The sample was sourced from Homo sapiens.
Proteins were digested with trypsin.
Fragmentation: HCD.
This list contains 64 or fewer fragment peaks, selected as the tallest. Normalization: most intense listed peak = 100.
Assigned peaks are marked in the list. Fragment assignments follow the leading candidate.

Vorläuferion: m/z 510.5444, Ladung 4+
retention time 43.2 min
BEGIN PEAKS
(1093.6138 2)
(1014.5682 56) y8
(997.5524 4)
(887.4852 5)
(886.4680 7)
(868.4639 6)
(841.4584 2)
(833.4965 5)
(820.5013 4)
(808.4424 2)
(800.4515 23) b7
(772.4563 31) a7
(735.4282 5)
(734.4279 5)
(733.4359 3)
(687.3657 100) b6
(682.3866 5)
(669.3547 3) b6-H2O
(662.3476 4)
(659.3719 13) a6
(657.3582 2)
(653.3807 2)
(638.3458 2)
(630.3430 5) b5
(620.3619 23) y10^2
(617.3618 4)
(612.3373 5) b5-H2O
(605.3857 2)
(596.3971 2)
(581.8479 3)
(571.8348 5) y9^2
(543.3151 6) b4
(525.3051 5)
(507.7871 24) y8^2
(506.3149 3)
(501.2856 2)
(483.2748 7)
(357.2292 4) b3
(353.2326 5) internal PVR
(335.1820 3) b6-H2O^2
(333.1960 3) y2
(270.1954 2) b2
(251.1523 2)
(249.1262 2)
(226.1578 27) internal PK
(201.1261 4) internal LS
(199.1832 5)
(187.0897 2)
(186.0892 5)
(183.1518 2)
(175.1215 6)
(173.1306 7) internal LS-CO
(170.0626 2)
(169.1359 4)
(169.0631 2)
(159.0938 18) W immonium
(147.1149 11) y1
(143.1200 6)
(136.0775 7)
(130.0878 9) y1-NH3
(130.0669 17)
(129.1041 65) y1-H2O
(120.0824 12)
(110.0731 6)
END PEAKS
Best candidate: RLSWSGIPKPVRPMTWK (confidence 0.99)
Modified residues: none
Chemical formula: C95H151N27O21S
Calculated mass: 2038.1299 Da
Error: +9.1 ppm
Backbone bonds with an ion: 10 of 16
Protein match: TBC1 domain family member 22A (TBC1D22A, Q8WUA7)
Location: 217-233
Neutral mass: 2038.148 Da
Order taken from the database: R1-L2, P10-T15